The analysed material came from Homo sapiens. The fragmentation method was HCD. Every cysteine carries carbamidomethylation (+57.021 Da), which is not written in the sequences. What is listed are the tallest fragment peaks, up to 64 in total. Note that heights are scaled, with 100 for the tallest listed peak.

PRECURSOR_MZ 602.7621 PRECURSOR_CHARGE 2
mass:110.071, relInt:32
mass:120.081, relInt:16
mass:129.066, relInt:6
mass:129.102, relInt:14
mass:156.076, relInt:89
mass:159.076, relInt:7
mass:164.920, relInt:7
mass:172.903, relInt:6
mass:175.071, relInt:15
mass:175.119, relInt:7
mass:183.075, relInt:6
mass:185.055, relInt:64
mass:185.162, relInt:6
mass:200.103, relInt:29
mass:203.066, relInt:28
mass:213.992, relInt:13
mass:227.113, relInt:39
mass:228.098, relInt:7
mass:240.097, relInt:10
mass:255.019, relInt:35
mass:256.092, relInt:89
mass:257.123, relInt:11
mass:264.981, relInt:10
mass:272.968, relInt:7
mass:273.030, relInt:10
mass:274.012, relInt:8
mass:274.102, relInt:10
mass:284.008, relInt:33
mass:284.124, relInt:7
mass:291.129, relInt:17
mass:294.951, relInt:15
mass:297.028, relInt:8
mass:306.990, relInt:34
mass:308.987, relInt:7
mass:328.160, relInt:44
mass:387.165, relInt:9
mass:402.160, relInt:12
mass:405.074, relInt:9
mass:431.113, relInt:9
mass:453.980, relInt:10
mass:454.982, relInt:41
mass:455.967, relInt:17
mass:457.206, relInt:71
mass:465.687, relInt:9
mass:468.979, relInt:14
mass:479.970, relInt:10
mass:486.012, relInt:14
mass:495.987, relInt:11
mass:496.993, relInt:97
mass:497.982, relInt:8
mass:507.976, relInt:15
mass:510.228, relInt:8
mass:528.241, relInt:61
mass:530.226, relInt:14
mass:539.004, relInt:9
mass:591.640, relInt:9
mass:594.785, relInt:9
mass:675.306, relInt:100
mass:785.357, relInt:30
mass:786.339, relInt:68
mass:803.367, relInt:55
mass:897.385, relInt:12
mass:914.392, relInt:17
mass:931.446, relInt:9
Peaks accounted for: 110.07 [immonium H], 120.08 [immonium F], 156.08 [y1], 159.08 [internal SA], 175.07 [a2], 185.06 [b2-18], 200.10 [internal AQ], 203.07 [b2], 227.11 [y2], 256.09 [b3-18], 257.12 [internal QQ], 274.10 [b3], 328.16 [y3], 402.16 [b4], 457.21 [y4], 510.23 [y5-18], 528.24 [y5], 675.31 [y6], 785.36 [y7-18], 786.34 [y7-17], 803.37 [y7], 914.39 [y8-17]
Candidate: N(deam)SAQQFAETAH - very high
Modifications: deamidation on N1
Elemental formula: C50H73N15O20
Matched intensity: 60%
Cleavages seen: 9 of 10
Protein match: Syntaxin-binding protein 6 (STXBP6, Q8NFX7)
Observed mass: 1203.510 Da
Residues the ladder does not order: N1-S2